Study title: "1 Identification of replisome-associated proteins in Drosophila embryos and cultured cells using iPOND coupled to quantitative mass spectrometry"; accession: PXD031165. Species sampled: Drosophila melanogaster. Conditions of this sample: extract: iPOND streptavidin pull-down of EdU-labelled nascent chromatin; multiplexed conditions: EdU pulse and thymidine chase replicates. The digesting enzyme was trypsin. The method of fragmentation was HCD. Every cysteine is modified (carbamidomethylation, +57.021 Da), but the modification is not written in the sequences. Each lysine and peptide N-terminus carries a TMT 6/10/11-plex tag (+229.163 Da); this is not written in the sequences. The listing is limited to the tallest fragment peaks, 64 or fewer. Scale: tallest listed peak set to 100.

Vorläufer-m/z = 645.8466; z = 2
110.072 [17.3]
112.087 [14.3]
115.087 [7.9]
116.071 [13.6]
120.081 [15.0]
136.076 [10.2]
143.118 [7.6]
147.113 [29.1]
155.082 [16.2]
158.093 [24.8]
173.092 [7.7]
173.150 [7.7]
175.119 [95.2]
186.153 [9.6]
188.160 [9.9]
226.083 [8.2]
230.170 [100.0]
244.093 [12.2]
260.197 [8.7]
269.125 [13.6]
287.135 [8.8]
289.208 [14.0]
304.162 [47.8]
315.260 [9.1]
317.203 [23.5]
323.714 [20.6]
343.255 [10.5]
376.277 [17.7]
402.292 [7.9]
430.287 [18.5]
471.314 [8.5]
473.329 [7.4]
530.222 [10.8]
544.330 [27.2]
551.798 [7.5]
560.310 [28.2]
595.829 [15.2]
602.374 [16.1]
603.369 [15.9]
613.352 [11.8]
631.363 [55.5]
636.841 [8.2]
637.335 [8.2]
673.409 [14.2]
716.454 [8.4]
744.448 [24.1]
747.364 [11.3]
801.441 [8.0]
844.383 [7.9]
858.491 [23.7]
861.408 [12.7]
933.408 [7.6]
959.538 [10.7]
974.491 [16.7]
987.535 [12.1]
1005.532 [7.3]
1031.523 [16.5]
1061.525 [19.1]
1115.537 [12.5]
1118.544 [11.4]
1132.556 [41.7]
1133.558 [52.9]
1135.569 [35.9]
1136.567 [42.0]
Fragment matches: 175.12 y1 +R | 304.16 y2 +E | 747.36 y6 | 861.41 y7 +N | 974.49 y8 +L | 317.20 b1 +S | 430.29 b2 +L | 544.33 b3 +N | 631.36 b4 +S | 744.45 b5 +L | 858.49 b6 +N | 987.54 b7 +E | 158.09 y1-NH3 | 287.14 y2-NH3 | 530.22 y4-NH3 | 844.38 y7-NH3 | 613.35 b4-H2O | 289.21 a1 | 402.29 a2 | 603.37 a4 | 716.45 a5 | 959.54 a7 | 636.84 precursor-H2O 2+ | 637.34 precursor-NH3 2+ | 112.09 immonium R-NH3 | 230.17 tag ion
Candidate sequences:
  SLNSLNEER (99%)
Mods: only the fixed ones
Formula: C50[13C]4H92N15[15N]O20
Theoretical neutral mass: 1289.6778 Da
Matched intensity: 51%
Backbone bonds with an ion: 8 of 8
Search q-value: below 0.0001
Measured neutral mass: 1289.679 Da